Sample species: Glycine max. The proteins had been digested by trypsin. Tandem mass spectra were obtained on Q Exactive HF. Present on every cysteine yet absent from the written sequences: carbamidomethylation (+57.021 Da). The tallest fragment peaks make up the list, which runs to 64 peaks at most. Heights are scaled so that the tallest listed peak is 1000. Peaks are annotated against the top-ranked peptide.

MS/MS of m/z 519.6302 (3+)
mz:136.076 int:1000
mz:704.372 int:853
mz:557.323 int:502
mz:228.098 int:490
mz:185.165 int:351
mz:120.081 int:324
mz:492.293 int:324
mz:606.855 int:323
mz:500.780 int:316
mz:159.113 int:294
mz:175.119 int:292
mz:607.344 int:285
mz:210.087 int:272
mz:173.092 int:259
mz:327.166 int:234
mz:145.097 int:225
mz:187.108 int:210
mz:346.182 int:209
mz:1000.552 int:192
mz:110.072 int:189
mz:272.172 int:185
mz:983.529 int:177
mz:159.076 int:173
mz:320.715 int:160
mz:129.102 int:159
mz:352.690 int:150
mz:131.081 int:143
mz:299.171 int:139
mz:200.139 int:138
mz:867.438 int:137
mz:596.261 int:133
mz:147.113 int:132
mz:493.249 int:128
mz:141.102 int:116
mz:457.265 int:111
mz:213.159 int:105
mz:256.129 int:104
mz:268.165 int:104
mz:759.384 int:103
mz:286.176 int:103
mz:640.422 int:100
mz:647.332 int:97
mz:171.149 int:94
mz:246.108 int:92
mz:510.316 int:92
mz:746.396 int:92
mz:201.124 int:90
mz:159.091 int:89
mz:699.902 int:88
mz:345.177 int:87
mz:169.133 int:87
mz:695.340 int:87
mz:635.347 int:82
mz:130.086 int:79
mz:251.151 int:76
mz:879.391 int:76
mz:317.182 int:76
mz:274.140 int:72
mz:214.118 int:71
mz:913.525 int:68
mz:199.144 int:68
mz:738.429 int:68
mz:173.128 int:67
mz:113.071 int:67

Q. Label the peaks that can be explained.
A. 175.119 (y1); 272.172 (y2); 640.422 (y5); 320.715 (y5 2+); 913.525 (y8); 457.265 (y8 2+); 1000.552 (y9); 500.780 (y9 2+); 606.855 (y11 2+); 699.902 (y13 2+); 159.076 (b2); 246.108 (b3); 345.177 (b4); 557.323 (b6); 510.316 (y4-NH3); 738.429 (y6-NH3); 983.529 (y9-NH3); 228.098 (b3-H2O); 327.166 (b4-H2O); 131.081 (a2); 317.182 (a4); 256.129 (int(SSV-H2O)); 268.165 (int(SVV-H2O)); 274.140 (int(SSV)); 286.176 (int(SVV))

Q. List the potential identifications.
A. ASSVVISGTDIVRPR (almost certain, 99%)

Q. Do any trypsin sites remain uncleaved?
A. No missed sites.

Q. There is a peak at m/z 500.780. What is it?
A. Peak m/z 500.780 -> y9 2+: the last 9 residues (SGTDIVRPR), charge 2+.